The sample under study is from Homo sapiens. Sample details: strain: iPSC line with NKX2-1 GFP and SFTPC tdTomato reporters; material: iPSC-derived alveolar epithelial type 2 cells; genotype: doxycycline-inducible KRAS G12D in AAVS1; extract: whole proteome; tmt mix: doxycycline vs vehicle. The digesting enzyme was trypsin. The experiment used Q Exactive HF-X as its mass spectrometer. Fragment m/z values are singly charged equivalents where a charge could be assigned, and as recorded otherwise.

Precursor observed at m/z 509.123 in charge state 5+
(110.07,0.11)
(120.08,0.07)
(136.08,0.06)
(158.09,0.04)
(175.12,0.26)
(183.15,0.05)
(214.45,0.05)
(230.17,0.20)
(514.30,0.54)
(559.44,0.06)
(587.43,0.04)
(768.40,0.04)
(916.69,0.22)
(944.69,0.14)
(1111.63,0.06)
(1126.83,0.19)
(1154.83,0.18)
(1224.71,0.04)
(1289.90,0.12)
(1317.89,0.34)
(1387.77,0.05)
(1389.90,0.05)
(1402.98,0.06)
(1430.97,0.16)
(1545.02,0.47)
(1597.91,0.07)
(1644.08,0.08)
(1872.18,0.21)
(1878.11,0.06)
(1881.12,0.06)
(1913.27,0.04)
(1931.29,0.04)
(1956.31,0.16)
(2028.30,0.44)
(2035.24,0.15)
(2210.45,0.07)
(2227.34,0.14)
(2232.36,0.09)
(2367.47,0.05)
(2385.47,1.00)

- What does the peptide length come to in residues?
  It has 15 residues.

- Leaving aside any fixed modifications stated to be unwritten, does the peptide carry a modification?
  Yes, it has a TMT 6/10/11-plex tag on the N-terminus, a TMT 6/10/11-plex tag on K1 and a TMT 6/10/11-plex tag on K2.

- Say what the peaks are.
  175.12 y1 +R, 514.30 y4 +PIE, 1111.63 y9, 1224.71 y10 +I, 1387.77 y11 +Y, 1597.91 y13 +PI, 587.43 b1 +[+229.1629]-K[+229.1629], 944.69 b2 +K[+229.1629], 1154.83 b4 +PI, 1317.89 b5 +Y, 1430.97 b6 +I, 1545.02 b7 +N, 1644.08 b8 +V, 1913.27 b10 +IR, 2028.30 b11 +D, 2367.47 b14 +PIE, 158.09 y1-NH3, 768.40 y6-NH3, 559.44 a1, 916.69 a2, 1126.83 a4, 1289.90 a5, 1402.98 a6, 136.08 Y immonium, 230.17 whole tag

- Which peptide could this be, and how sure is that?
  [+229.1629]-K[+229.1629]K[+229.1629]PIYINVIRDPIER [very strong]